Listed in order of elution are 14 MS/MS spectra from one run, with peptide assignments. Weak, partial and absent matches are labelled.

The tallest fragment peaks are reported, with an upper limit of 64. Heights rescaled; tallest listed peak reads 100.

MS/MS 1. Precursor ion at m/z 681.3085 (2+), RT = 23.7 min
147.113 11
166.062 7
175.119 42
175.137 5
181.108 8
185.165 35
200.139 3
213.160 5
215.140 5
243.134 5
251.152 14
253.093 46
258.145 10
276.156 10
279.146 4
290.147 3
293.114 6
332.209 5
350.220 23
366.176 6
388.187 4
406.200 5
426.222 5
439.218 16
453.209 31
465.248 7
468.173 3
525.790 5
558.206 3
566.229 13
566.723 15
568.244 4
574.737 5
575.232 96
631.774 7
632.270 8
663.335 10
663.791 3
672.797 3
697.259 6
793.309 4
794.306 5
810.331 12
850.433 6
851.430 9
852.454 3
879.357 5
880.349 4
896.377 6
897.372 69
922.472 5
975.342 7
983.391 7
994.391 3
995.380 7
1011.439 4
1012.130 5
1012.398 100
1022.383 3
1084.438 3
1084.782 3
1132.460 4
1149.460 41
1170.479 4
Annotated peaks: 175.119 is y1; 185.165 is a2; 213.160 is b2; 251.152 is int. IH; 253.093 is int. HD; 290.147 is y2; 332.209 is b3-H2O; 350.220 is b3; 366.176 is int. IHD; 453.209 is y3; 465.248 is b4; 566.229 is y9-H2O^2+; 566.723 is y9-NH3^2+; 575.232 is y9^2+; 631.774 is y10^2+; 672.797 is parent-NH3^2+; 793.309 is y6-NH3; 810.331 is y6; 879.357 is y7-H2O; 880.349 is y7-NH3; 897.372 is y7; 994.391 is y8-H2O; 995.380 is y8-NH3; 1012.398 is y8; 1149.460 is y9; 1170.479 is b10-NH3
Putative IDs: {"VIHDSQNN(deam)YDR": "strong, 95%"}
Mods: deamidation on N8; Bonds covered: 8 of 10; Protein: Vitellogenin (VG, Q27309); Protein positions: 156-166; Order not shown by the fragments: Q6-N8

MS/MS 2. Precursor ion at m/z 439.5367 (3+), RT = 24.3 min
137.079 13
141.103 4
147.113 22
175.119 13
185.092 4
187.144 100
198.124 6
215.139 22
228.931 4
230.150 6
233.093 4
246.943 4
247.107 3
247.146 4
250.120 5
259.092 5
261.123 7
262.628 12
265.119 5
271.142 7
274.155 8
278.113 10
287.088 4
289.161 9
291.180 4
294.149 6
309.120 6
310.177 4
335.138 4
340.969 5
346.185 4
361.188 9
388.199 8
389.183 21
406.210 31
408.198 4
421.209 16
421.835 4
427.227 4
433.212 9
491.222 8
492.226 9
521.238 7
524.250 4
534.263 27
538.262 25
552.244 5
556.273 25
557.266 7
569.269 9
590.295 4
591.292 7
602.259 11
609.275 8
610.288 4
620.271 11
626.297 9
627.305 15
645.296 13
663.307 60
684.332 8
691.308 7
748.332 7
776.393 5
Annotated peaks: 147.113 is y1; 230.150 is y2-CH4SO; 274.155 is b2-H2O; 294.149 is y2; 335.138 is int. NYG; 388.199 is b3-H2O; 389.183 is b3-NH3; 406.210 is b3; 408.198 is y3; 552.244 is b4-NH3; 556.273 is y5-CH4SO; 569.269 is b4; 602.259 is y5-H2O; 609.275 is b5-NH3; 620.271 is y5; 626.297 is b5; 684.332 is y7-CH4SO; 691.308 is y6; 748.332 is y7
Putative IDs: {"KYNYGAET(-h2o)NM(ox)K": "moderate, 80%", "KYNYGAE(-h2o)TNM(ox)K": "very weak, 10%"}
Protein: Egg-specific protein (693022, Q17219); Protein positions: 465-475

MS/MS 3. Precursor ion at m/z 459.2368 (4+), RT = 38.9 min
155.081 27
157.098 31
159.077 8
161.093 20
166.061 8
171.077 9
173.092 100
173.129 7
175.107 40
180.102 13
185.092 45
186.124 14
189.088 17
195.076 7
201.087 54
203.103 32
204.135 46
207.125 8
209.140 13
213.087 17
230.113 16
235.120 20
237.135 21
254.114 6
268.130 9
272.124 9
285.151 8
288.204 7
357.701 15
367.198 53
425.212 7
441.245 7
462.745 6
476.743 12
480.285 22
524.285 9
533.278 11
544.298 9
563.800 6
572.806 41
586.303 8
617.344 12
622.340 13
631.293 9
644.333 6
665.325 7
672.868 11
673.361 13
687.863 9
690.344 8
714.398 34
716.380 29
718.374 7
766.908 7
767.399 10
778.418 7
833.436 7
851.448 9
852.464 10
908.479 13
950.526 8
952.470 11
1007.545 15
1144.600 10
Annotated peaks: 161.093 is int. TS-CO; 171.077 is int. TS-H2O; 173.092 is a2; 175.107 is int. TT-CO; 185.092 is int. TT-H2O; 186.124 is y2-H2O; 189.088 is int. TS; 201.087 is b2; 203.103 is int. TT; 204.135 is y2; 207.125 is int. PH-CO; 209.140 is int. VH-CO; 235.120 is int. PH; 237.135 is int. VH; 357.701 is y6^2+; 367.198 is y3; 480.285 is y4; 572.806 is y9^2+; 617.344 is y5; 622.340 is y10^2+; 672.868 is y11^2+; 690.344 is b7; 714.398 is y6; 716.380 is y12^2+; 766.908 is y13^2+; 908.479 is y7; 1007.545 is y8; 1144.600 is y9
Putative IDs: {"AETTSTVHVH(cam)PHLYGK": "weak, 60%", "AETTSTVH(cam)VHPHLYGK": "very weak, 15%"}

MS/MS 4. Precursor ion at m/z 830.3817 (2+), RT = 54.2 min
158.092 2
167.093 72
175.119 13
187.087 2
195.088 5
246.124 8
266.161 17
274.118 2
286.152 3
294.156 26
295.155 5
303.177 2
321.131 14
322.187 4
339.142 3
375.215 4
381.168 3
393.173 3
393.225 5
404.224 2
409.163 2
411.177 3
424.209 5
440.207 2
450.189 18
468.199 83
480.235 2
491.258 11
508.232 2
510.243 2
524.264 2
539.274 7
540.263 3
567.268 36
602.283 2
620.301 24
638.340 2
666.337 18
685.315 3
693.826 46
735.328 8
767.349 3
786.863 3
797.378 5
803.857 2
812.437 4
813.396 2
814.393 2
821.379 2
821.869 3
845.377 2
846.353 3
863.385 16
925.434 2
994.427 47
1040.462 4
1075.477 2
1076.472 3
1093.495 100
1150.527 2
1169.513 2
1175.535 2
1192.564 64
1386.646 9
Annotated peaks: 158.092 is y1-NH3; 175.119 is y1; 246.124 is a2; 266.161 is int. H(cam)V-CO; 274.118 is b2; 286.152 is y2-NH3; 294.156 is int. H(cam)V; 303.177 is y2; 381.168 is int. WH(cam); 393.225 is int. H(cam)VV; 404.224 is y3; 440.207 is a3; 450.189 is b3-H2O; 468.199 is b3; 480.235 is int. WH(cam)V; 491.258 is y4; 524.264 is int. H(cam)VVM; 539.274 is a4; 567.268 is b4; 620.301 is y5; 638.340 is a5; 666.337 is b5; 685.315 is y11-NH3^2+; 693.826 is y11^2+; 735.328 is y6; 786.863 is y12^2+; 797.378 is b6; 821.379 is parent-H2O^2+; 821.869 is parent-NH3^2+; 845.377 is y7-H2O; 846.353 is y7-NH3; 863.385 is y7; 925.434 is b7; 994.427 is y8; 1040.462 is b8; 1075.477 is y9-H2O; 1076.472 is y9-NH3; 1093.495 is y9; 1169.513 is b9; 1175.535 is y10-NH3; 1192.564 is y10; 1386.646 is y11
Putative IDs: {"SWH(cam)VVMQDESTQR": "strong, 90%"}
Mods: carbamidomethylation on H3; Bonds covered: 12 of 12; Order not shown by the fragments: none

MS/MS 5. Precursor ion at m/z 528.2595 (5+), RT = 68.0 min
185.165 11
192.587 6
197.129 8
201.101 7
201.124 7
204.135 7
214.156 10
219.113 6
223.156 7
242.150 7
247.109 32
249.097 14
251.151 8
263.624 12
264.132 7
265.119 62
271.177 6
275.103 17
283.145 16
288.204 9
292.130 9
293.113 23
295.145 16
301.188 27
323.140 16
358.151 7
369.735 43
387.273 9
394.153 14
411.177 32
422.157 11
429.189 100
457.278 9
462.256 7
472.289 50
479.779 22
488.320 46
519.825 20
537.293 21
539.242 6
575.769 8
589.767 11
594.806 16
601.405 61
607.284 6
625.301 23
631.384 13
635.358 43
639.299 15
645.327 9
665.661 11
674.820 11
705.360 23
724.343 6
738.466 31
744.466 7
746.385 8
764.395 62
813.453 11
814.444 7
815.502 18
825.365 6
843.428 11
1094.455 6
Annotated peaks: 197.129 is int. PV; 201.124 is int. TV; 223.156 is int. HL-CO; 249.097 is b2-NH3; 251.151 is int. HL; 263.624 is b4^2+; 264.132 is int. QY-CO; 271.177 is y2-NH3; 288.204 is y2; 292.130 is int. QY; 358.151 is int. GYH; 369.735 is y6^2+; 387.273 is y3; 411.177 is b3-H2O; 429.189 is b3; 479.779 is y8^2+; 488.320 is y4; 537.293 is y9^2+; 539.242 is b8^2+; 589.767 is b9^2+; 594.806 is y10^2+; 601.405 is y5; 639.299 is b10^2+; 645.327 is y11^2+; 674.820 is b11^2+; 738.466 is y6
Putative IDs: {"HQYPVEEH(cam)TVATDDGYHLTVLR": "weak, 60%", "HQYPVEE(cam)HTVATDDGYHLTVLR": "very weak, 5%", "HQYPVE(cam)EHTVATDDGYHLTVLR": "very weak, 5%"}

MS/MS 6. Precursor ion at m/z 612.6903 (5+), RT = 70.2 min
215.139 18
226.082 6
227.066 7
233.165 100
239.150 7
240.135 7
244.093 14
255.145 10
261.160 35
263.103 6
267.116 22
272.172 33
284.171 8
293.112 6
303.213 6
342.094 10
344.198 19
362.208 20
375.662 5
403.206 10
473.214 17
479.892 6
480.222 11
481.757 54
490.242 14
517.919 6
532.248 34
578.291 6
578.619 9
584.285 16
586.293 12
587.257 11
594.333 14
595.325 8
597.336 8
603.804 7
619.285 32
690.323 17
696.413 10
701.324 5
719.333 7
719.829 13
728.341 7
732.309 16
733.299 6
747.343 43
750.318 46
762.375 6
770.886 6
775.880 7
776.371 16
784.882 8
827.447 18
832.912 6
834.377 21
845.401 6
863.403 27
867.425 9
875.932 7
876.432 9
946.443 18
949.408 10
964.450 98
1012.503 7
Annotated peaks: 239.150 is b2-H2O; 240.135 is b2-NH3; 255.145 is y2-NH3; 272.172 is y2; 473.214 is y3-NH3; 490.242 is y3; 619.285 is y4; 690.323 is y5; 719.333 is b12-H2O^2+; 719.829 is b12-NH3^2+; 728.341 is b12^2+; 747.343 is y6; 775.880 is b13-H2O^2+; 776.371 is b13-NH3^2+; 784.882 is b13^2+; 832.912 is b14-NH3^2+; 834.377 is y7; 875.932 is b15-H2O^2+; 876.432 is b15-NH3^2+; 949.408 is y8
Putative IDs: {"QKAEVYSHVHM(ox)ELISVDQDSGAEW(diox)PR": "very weak, 30%"}

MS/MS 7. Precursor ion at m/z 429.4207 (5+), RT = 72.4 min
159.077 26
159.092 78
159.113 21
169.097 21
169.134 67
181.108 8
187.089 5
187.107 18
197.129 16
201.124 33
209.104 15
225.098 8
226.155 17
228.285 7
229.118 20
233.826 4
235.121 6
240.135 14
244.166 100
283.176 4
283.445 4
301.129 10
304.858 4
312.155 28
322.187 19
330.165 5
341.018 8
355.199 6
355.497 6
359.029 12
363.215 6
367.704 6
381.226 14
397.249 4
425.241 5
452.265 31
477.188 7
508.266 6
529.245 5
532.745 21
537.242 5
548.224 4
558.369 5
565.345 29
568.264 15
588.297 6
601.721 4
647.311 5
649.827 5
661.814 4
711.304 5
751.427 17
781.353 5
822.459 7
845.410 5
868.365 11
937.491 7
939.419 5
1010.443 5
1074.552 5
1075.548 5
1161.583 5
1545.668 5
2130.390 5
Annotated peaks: 159.077 is int. SA; 159.092 is imm W; 159.113 is a2; 169.097 is b2-H2O; 169.134 is int. PV-CO; 181.108 is int. AH-CO; 187.107 is b2; 197.129 is int. PV; 201.124 is int. N(deam)L-CO; 209.104 is int. AH; 225.098 is int. HS; 226.155 is y2-H2O; 229.118 is int. N(deam)L; 235.121 is int. HP; 240.135 is b3-H2O; 244.166 is y2; 283.176 is y5^2+; 301.129 is int. YH; 312.155 is int. PVN(deam); 322.187 is int. LAH; 355.199 is b4; 363.215 is y3-H2O; 367.704 is y6-NH3^2+; 381.226 is y3; 425.241 is int. PVN(deam)L; 452.265 is y4; 477.188 is int. HSHD; 508.266 is int. WLAH; 529.245 is int. N(deam)LYH; 565.345 is y5; 588.297 is b16^3+; 649.827 is y11^2+; 751.427 is y6; 781.353 is b14-NH3^2+; 822.459 is y7; 845.410 is y14^2+; 937.491 is y8; 1074.552 is y9; 1075.548 is y9 iso1; 1161.583 is y10
Putative IDs: {"VSAPVN(deam)LYHSHDAWLAHPK": "strong, 95%"}
Mods: deamidation on N6; Bonds covered: 13 of 18; Protein: Egg-specific protein (693022, Q17219); Protein positions: 490-508; Order not shown by the fragments: V1-S2, A3-P4, N6-Y8, P18-K19

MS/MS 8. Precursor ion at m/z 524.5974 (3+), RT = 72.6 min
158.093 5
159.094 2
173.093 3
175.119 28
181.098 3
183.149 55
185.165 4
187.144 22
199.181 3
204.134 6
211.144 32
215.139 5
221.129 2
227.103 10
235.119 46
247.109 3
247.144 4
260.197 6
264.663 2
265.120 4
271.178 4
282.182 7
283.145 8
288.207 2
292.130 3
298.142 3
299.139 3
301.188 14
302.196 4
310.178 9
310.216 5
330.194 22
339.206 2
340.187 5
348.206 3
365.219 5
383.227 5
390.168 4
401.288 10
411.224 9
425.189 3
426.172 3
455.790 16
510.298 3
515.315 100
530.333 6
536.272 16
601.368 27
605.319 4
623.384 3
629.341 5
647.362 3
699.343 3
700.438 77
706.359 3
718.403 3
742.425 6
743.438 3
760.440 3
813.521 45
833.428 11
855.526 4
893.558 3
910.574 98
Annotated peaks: 183.149 is a2; 211.144 is b2; 282.182 is b3; 310.178 is y2; 365.219 is b4-H2O; 383.227 is b4; 536.272 is y4; 699.343 is y5
Putative IDs: {"(+26)-ALATQQAYYPEYK": "weak, 45%"}

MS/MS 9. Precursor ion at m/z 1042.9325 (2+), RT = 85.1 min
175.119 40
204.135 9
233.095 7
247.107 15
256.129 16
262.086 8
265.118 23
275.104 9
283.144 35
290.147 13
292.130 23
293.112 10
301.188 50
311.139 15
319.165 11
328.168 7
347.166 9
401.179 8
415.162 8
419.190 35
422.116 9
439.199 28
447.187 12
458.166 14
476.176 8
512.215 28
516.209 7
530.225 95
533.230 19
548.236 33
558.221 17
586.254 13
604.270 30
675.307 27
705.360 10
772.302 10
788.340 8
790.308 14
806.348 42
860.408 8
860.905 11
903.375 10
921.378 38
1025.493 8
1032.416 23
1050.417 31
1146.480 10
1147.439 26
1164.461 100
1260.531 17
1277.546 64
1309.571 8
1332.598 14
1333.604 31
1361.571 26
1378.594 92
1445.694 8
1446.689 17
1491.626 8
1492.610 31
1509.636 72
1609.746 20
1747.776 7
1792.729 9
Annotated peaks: 175.119 is y1; 265.118 is a2; 275.104 is b2-H2O; 290.147 is y2; 293.112 is b2; 401.179 is y3-H2O; 419.190 is y3; 476.176 is b4-H2O; 516.209 is y4-NH3; 533.230 is y4; 586.254 is y5-H2O; 604.270 is y5; 675.307 is y6; 788.340 is y7-H2O; 806.348 is y7; 903.375 is y8-H2O; 921.378 is y8; 1032.416 is y9-H2O; 1050.417 is y9; 1146.480 is b10-H2O; 1147.439 is y10; 1260.531 is y11; 1361.571 is y12; 1492.610 is y13
Putative IDs: {"EYNSVMTLD(-h2o)EDMAANEDR": "strong, 85%", "EYNSVMTLDE(-h2o)DMAANEDR": "very weak, 5%"}
Mods: dehydration on D9; Bonds covered: 14 of 17; Order not shown by the fragments: E1-Y2, N3-V5

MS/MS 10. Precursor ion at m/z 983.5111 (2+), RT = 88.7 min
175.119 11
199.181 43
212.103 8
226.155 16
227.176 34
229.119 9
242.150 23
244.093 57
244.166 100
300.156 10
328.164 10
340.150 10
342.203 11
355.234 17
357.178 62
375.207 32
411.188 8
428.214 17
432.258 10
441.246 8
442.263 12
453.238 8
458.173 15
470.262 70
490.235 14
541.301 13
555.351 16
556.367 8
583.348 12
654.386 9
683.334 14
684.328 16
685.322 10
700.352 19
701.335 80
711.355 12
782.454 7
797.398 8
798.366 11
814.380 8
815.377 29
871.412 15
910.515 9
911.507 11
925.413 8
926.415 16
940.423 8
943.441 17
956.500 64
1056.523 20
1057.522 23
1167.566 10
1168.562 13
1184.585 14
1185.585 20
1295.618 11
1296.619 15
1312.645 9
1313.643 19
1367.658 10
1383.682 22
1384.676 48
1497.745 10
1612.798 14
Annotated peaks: 199.181 is a2; 212.103 is int. NP; 226.155 is y2-H2O; 227.176 is b2; 229.119 is int. DI; 242.150 is int. LQ; 244.093 is int. QD; 244.166 is y2; 300.156 is int. DIA; 328.164 is int. AQQ; 355.234 is b3; 357.178 is int. LQD; 375.207 is y3; 428.214 is int. QDIA; 441.246 is int. IAQQ; 453.238 is b4-NH3; 458.173 is int. PNN(deam)M; 470.262 is b4; 490.235 is y4; 555.351 is a5; 583.348 is b5; 654.386 is b6; 701.335 is y6; 782.454 is b7; 797.398 is y14-H2O^2+; 798.366 is y7-NH3; 815.377 is y7; 910.515 is b8; 926.415 is y8-NH3; 943.441 is y8; 1056.523 is y9; 1057.522 is y9 iso1; 1167.566 is y10-NH3; 1168.562 is y10-NH3 iso1; 1184.585 is y10; 1295.618 is y11-NH3; 1296.619 is y11-NH3 iso1; 1312.645 is y11; 1383.682 is y12
Putative IDs: {"ILQDIAQQLQNPNN(deam)MPK": "strong, 95%"}
Mods: deamidation on N14; Bonds covered: 13 of 16; Order not shown by the fragments: P12-N13, P16-K17

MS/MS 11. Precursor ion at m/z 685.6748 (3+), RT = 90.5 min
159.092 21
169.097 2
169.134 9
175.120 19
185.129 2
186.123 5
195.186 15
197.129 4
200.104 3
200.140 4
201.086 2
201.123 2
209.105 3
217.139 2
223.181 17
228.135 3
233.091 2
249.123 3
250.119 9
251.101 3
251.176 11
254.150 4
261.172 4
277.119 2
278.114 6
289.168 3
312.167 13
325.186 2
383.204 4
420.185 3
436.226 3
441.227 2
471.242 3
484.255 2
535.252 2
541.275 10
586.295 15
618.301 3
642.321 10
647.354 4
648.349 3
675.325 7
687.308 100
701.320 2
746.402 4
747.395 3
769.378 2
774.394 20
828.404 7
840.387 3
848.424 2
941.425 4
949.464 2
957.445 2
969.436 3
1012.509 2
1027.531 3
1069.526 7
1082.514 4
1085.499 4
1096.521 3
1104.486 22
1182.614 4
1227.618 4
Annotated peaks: nothing assigned
Putative IDs: no reliable match

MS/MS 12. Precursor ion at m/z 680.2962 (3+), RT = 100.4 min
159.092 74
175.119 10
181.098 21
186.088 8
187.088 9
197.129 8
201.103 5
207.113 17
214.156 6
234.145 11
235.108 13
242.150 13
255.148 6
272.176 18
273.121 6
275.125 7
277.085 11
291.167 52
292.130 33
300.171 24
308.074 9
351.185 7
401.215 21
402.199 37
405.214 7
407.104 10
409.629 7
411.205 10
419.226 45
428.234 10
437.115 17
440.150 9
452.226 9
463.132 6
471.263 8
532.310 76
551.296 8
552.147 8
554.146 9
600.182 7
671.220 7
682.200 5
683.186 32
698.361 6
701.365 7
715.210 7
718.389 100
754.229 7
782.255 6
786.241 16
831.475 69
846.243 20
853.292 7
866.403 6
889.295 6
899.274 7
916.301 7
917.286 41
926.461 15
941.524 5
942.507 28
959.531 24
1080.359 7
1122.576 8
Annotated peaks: 159.092 is imm W; 186.088 is int. QG; 207.113 is int. YA-CO; 214.156 is int. QL-CO; 234.145 is y2; 235.108 is int. YA; 242.150 is int. QL; 272.176 is int. LW-CO; 273.121 is int. QGS; 277.085 is int. M(ox)E; 291.167 is y3; 292.130 is int. YQ; 300.171 is int. LW; 308.074 is int. C(cam)M(ox); 351.185 is y6-NH3^2+; 401.215 is y4-H2O; 402.199 is y4-NH3; 405.214 is int. YQL; 407.104 is b3; 419.226 is y4; 437.115 is int. C(cam)M(ox)E; 440.150 is int. M(ox)EY; 471.263 is y8-H2O^2+; 532.310 is y5; 552.147 is int. N(deam)C(cam)M(ox)E; 554.146 is b4; 600.182 is int. C(cam)M(ox)EY; 683.186 is b5; 701.365 is y6-NH3; 718.389 is y6; 782.255 is b6-CH4SO; 831.475 is y7; 846.243 is b6; 853.292 is b7-CH4SO; 889.295 is a7; 899.274 is b7-H2O; 917.286 is b7; 941.524 is y8-H2O; 942.507 is y8-NH3; 959.531 is y8; 1080.359 is b8
Putative IDs: {"MN(deam)C(cam)M(ox)EYAYQLWLQGSK": "moderate, 80%", "M(ox)N(deam)C(cam)MEYAYQLWLQGSK": "very weak, 15%"}

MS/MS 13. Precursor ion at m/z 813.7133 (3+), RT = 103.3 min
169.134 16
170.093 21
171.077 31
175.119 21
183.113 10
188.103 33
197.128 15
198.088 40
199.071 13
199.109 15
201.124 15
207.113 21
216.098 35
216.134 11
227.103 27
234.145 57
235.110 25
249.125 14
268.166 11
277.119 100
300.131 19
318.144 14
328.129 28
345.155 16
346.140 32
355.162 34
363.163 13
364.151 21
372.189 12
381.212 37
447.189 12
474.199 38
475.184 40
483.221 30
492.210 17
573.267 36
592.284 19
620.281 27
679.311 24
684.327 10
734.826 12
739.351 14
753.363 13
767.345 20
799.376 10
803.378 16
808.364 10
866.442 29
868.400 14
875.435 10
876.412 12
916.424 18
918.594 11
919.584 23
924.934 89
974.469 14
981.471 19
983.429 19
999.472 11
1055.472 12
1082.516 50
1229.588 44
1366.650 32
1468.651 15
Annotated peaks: 169.134 is int. VP-CO; 188.103 is a2; 197.128 is int. VP; 198.088 is b2-H2O; 199.071 is b2-NH3; 199.109 is int. PE-CO; 207.113 is int. SF-CO; 216.098 is b2; 216.134 is y2-H2O; 227.103 is int. PE; 234.145 is y2; 235.110 is int. SF; 249.125 is int. FT; 277.119 is int. FE; 345.155 is b3-H2O; 346.140 is b3-NH3; 355.162 is int. PEQ; 363.163 is b3; 364.151 is int. SFE; 381.212 is y3; 474.199 is b4-H2O; 475.184 is b4-NH3; 483.221 is int. PEQQ; 492.210 is b4; 573.267 is b5-H2O; 620.281 is int. PEQQH; 679.311 is b11^2+; 739.351 is y12-NH3^2+; 753.363 is y6; 767.345 is int. PEQQHF; 803.378 is y13-NH3^2+; 866.442 is y7; 876.412 is y14^2+; 916.424 is y15-NH3^2+; 924.934 is y15^2+; 974.469 is y16^2+; 981.471 is y8; 1055.472 is b9-H2O; 1082.516 is y9; 1229.588 is y10; 1366.650 is y11
Putative IDs: {"QSFEVPEQQHFTDLD(-h2o)FQFSK": "strong, 85%"}
Mods: dehydration on D15; Bonds covered: 13 of 19; Protein: Egg-specific protein (693022, Q17219); Protein positions: 522-541; Order not shown by the fragments: Q1-S2, E7-Q9, D15-Q17, S19-K20

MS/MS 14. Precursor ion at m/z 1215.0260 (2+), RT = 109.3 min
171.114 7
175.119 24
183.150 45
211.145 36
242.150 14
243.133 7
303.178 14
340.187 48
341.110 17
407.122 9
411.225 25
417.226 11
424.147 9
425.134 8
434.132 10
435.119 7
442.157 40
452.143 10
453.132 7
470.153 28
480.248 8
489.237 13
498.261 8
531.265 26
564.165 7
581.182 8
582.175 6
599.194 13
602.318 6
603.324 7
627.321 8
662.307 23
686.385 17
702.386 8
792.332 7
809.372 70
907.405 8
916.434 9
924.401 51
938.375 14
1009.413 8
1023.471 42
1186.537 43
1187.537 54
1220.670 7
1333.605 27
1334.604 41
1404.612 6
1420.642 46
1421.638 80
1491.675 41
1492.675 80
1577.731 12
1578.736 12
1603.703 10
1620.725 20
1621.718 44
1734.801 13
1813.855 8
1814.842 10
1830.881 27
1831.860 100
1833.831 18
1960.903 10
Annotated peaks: 175.119 is y1; 183.150 is int. PL-CO; 211.145 is int. PL; 243.133 is int. LE; 303.178 is y2; 340.187 is int. EPL; 341.110 is b3; 411.225 is int. PLEA; 417.226 is y3; 442.157 is a4; 452.143 is b4-H2O; 453.132 is b4-NH3; 470.153 is b4; 498.261 is int. PLEAS; 531.265 is y4; 581.182 is b5-H2O; 582.175 is b5-NH3; 599.194 is b5; 662.307 is y5; 809.372 is y6; 924.401 is y7; 938.375 is b8; 1009.413 is b9; 1023.471 is y8; 1186.537 is y9; 1187.537 is y9 iso1; 1333.605 is y10; 1334.604 is y10 iso1; 1420.642 is y11; 1491.675 is y12; 1603.703 is y13-NH3; 1620.725 is y13
Putative IDs: {"ND(-h2o)EEEPLEASFYVDFMNNQR": "weak, 55%", "NDE(-h2o)EEPLEASFYVDFMNNQR": "very weak, 25%", "NDEE(-h2o)EPLEASFYVDFMNNQR": "very weak, 5%"}

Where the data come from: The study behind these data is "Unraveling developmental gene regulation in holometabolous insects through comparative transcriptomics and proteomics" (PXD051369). Species sampled: Bombyx mori. The sample: material: whole animal; time: egg, freshly laid (white); stage: egg. Digestion enzyme: trypsin. Spectra were acquired by HCD fragmentation; the instrument was Orbitrap Exploris 480.